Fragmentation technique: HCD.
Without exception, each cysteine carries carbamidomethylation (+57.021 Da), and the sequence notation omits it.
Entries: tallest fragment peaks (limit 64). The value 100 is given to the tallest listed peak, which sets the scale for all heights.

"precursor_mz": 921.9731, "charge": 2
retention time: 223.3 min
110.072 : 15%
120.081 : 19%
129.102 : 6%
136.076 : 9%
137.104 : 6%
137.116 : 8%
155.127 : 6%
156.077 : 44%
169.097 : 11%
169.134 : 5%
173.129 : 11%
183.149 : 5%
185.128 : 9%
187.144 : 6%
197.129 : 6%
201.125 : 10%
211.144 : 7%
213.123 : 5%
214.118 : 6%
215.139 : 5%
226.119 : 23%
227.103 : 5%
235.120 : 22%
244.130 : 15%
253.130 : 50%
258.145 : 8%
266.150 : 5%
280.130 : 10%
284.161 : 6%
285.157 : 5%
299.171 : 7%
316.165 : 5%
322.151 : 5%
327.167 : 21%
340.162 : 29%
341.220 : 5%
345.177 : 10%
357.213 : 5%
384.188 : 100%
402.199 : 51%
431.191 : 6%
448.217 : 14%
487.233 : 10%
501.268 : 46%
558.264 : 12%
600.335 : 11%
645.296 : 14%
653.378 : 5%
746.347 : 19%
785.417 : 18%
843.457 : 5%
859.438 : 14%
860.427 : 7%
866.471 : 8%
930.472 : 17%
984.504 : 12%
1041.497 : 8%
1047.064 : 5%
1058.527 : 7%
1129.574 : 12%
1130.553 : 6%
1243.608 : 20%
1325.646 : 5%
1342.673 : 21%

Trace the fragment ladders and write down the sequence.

The precursor appears at m/z 921.9731 with charge 2+; its neutral mass is 1841.932 Da.

Start at 19.018 (water plus a proton) and follow the y series from the C-terminus:
y1 156.077: +137.059 = H
y2 253.130: +97.053 = P
y3 340.162: +87.032 = S
y4 487.233: +147.071 = F
y5 558.264: +71.031 = A
y6 645.296: +87.032 = S
y7 746.347: +101.051 = T
y8 859.438: +113.091 = L/I
y9 930.472: +71.034 = A
y10 1058.527: +128.055 = Q
y11 1129.574: +71.047 = A
y12 1243.608: +114.034 = N
y13 1342.673: +99.065 = V
What remains between the final y ion and the whole peptide (MH+)? 500.27 = residues not identified by this step

Stepping through the b ions from the N-terminus, beginning from a proton (1.007):
b2 244.130: +243.123 = a gap consistent with D + K, or R + S
b3 345.177: +101.047 = T
b4 402.199: +57.022 = G
b5 501.268: +99.069 = V
b6 600.335: +99.067 = V
b8 785.417: +185.082 = a gap consistent with A + N, or G + Q
b10 984.504: +199.087 = a gap consistent with A + Q

These singly charged ions give only part of the sequence: [gap 243.123]TGVVNAQALTSAFSPH. Leu and Ile weigh the same, so both are written L.

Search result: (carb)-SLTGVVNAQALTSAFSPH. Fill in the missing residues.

(carb)-SL weighs 243.122, for the gap of 243.123.
Calculated mass 1841.927 Da; observed 1841.932 Da.

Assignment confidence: confident
Marked peaks: b4-H2O (384.188), b4 (402.199), y2 (253.130), b5 (501.268), y1 (156.077), y3 (340.162), b2-H2O (226.119), y2-H2O (235.120), b3-H2O (327.167), y13 (1342.673), y12 (1243.608), y7 (746.347), imm F (120.081), b8 (785.417), y9 (930.472), b2 (244.130), imm H (110.072), y6 (645.296), y8 (859.438), y11 (1129.574), b10 (984.504), y5 (558.264), b6 (600.335), y4 (487.233), b3 (345.177), int AL (185.128), int TGV (258.145), y10-NH3 (1041.497), y10 (1058.527), int LT-H2O (197.129), int VN (214.118), int LT-CO (187.144), y13-NH3 (1325.646), int TGVV (357.213), int VNA (285.157), int LT (215.139), y3-H2O (322.151)